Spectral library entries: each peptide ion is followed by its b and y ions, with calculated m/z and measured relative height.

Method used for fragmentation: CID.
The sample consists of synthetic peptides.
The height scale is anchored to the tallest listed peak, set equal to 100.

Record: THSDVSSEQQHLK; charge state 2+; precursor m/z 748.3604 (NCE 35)
239.114 , 31 "b(2)"
260.197 , 6 "y(2)"
326.146 , 10 "b(3)"
397.256 , 7 "y(3)"
441.173 , 16 "b(4)"
525.314 , 7 "y(4)"
528.278 , 3 "y(9) 2+"
540.241 , 31 "b(5)"
618.766 , 28 "b(11) 2+"
627.273 , 10 "b(6)"
629.307 , 24 "y(11) 2+"
653.373 , 15 "y(5)"
675.308 , 48 "b(12) 2+"
697.837 , 30 "y(12) 2+"
714.305 , 4 "b(7)"
782.416 , 9 "y(6)"
843.348 , 10 "b(8)"
869.448 , 24 "y(7)"
956.480 , 87 "y(8)"
971.406 , 12 "b(9)"
1055.548 , 28 "y(9)"
1099.465 , 16 "b(10)"
1170.575 , 31 "y(10)"
1236.524 , 10 "b(11)"
1257.607 , 100 "y(11)"
1349.608 , 4 "b(12)"

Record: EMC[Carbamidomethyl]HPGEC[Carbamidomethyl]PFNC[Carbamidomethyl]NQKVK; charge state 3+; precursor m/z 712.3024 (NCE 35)
246.181 , 2 "y(2)"
374.276 , 1 "y(3)"
421.121 , 4 "b(3)"
445.729 , 3 "y(7) 2+"
502.335 , 2 "y(4)"
519.263 , 1 "y(8) 2+"
558.180 , 6 "b(4)"
567.790 , 16 "y(9) 2+"
616.378 , 4 "y(5)"
623.228 , 2 "b(10) 2+"
647.805 , 9 "y(10) 2+"
655.233 , 2 "b(5)"
680.249 , 4 "b(11) 2+"
740.837 , 6 "y(12) 2+"
760.265 , 1 "b(12) 2+"
776.408 , 7 "y(6)"
789.364 , 100 "y(13) 2+"
841.297 , 3 "b(7)"
857.893 , 18 "y(14) 2+"
890.451 , 12 "y(7)"
937.908 , 13 "y(15) 2+"
945.363 , 2 "b(15) 2+"
994.897 , 5 "b(16) 2+"
1001.327 , 4 "b(8)"
1037.520 , 2 "y(8)"
1134.572 , 5 "y(9)"

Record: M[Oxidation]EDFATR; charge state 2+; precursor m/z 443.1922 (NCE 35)
175.119 , 14 "y(1)"
276.167 , 80 "y(2)"
277.085 , 40 "b(2)"
347.204 , 38 "y(3)"
369.674 , 2 "y(6) 2+"
392.112 , 31 "b(3)"
494.272 , 66 "y(4)"
539.181 , 14 "b(4)"
609.299 , 100 "y(5)"
610.218 , 64 "b(5)"
711.265 , 4 "b(6)"
738.342 , 14 "y(6)"

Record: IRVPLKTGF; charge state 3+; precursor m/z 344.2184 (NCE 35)
166.086 , 13 "y(1)"
185.134 , 4 "b(3) 2+"
223.108 , 2 "y(2)"
233.660 , 50 "b(4) 2+"
270.192 , 20 "b(2)"
290.202 , 18 "b(5) 2+"
324.155 , 10 "y(3)"
331.697 , 77 "y(6) 2+"
369.261 , 73 "b(3)"
381.231 , 18 "y(7) 2+"
404.774 , 4 "b(7) 2+"
433.285 , 32 "b(8) 2+"
452.250 , 100 "y(4)"
459.282 , 23 "y(8) 2+"
466.314 , 3 "b(4)"
565.334 , 25 "y(5)"
579.398 , 12 "b(5)"
662.387 , 7 "y(6)"

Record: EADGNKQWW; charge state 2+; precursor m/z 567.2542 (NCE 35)
201.087 , 18 "b(2)"
205.097 , 100 "y(1)"
308.140 , 1 "b(6) 2+"
316.114 , 5 "b(3)"
324.169 , 1 "y(4) 2+"
372.170 , 4 "b(7) 2+"
373.135 , 4 "b(4)"
381.190 , 1 "y(5) 2+"
391.176 , 63 "y(2)"
409.701 , 6 "y(6) 2+"
465.209 , 43 "b(8) 2+"
467.214 , 32 "y(7) 2+"
487.178 , 8 "b(5)"
502.733 , 11 "y(8) 2+"
519.235 , 15 "y(3)"
615.273 , 5 "b(6)"
647.330 , 24 "y(4)"
743.332 , 21 "b(7)"
761.373 , 10 "y(5)"
818.394 , 15 "y(6)"
929.411 , 86 "b(8)"
933.421 , 17 "y(7)"
1004.458 , 2 "y(8)"

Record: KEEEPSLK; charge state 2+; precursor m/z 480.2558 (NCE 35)
147.113 , 14 "y(1)"
258.145 , 10 "b(2)"
260.197 , 19 "y(2)"
351.687 , 10 "y(6) 2+"
387.187 , 10 "b(3)"
407.203 , 10 "b(7) 2+"
416.208 , 14 "y(7) 2+"
444.282 , 71 "y(4)"
516.230 , 19 "b(4)"
573.324 , 14 "y(5)"
613.283 , 10 "b(5)"
700.315 , 24 "b(6)"
702.367 , 43 "y(6)"
813.399 , 67 "b(7)"
831.409 , 100 "y(7)"

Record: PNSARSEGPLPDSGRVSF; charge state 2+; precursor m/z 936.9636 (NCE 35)
505.257 , 7 "b(10) 2+"
508.288 , 1 "y(4)"
526.273 , 4 "b(5)"
565.309 , 2 "y(5)"
611.297 , 2 "b(12) 2+"
613.305 , 3 "b(6)"
652.341 , 99 "y(6)"
654.813 , 3 "b(13) 2+"
742.348 , 36 "b(7)"
752.381 , 6 "y(14) 2+"
761.374 , 12 "b(15) 2+"
767.368 , 2 "y(7)"
787.900 , 9 "y(15) 2+"
799.369 , 7 "b(8)"
810.908 , 4 "b(16) 2+"
831.416 , 13 "y(16) 2+"
854.424 , 23 "b(17) 2+"
864.421 , 12 "y(8)"
888.437 , 5 "y(17) 2+"
896.422 , 7 "b(9)"
1009.506 , 16 "b(10)"
1074.558 , 6 "y(10)"
1106.559 , 2 "b(11)"
1131.579 , 38 "y(11)"
1221.586 , 100 "b(12)"
1260.622 , 2 "y(12)"
1308.618 , 1 "b(13)"
1347.654 , 5 "y(13)"

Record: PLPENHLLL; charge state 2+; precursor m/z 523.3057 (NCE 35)
211.144 , 26 "b(2)"
245.186 , 5 "y(2)"
344.674 , 4 "b(6) 2+"
358.270 , 1 "y(3)"
401.216 , 23 "b(7) 2+"
418.237 , 31 "y(7) 2+"
437.239 , 3 "b(4)"
457.758 , 75 "b(8) 2+"
474.779 , 4 "y(8) 2+"
495.329 , 11 "y(4)"
609.372 , 3 "y(5)"
688.341 , 6 "b(6)"
801.425 , 11 "b(7)"
835.467 , 100 "y(7)"
914.509 , 3 "b(8)"
948.551 , 1 "y(8)"

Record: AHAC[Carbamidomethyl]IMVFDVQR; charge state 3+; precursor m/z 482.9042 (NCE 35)
175.119 , 4 "y(1)"
201.627 , 1 "y(3) 2+"
259.140 , 2 "y(4) 2+"
277.131 , 2 "b(5) 2+"
280.140 , 1 "b(3)"
303.178 , 9 "y(2)"
332.674 , 41 "y(5) 2+"
342.651 , 32 "b(6) 2+"
382.208 , 26 "y(6) 2+"
392.186 , 100 "b(7) 2+"
402.246 , 17 "y(3)"
440.171 , 3 "b(4)"
447.729 , 8 "y(7) 2+"
465.720 , 46 "b(8) 2+"
517.273 , 34 "y(4)"
523.233 , 12 "b(9) 2+"
553.255 , 16 "b(5)"
572.768 , 16 "b(10) 2+"
636.797 , 7 "b(11) 2+"
664.341 , 72 "y(5)"
684.296 , 27 "b(6)"
688.334 , 1 "y(11) 2+"
763.410 , 30 "y(6)"
783.364 , 36 "b(7)"
894.450 , 2 "y(7)"
1045.459 , 1 "b(9)"

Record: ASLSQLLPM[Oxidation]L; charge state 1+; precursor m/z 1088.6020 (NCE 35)
376.190 , 37 "y(3)"
489.274 , 14 "y(4)"
600.335 , 9 "b(6)"
602.358 , 5 "y(5)"
713.419 , 100 "b(7)"
730.417 , 3 "y(6)"
810.472 , 3 "b(8)"
817.449 , 5 "y(7)"
930.533 , 2 "y(8)"
957.507 , 8 "b(9)"
1017.565 , 2 "y(9)"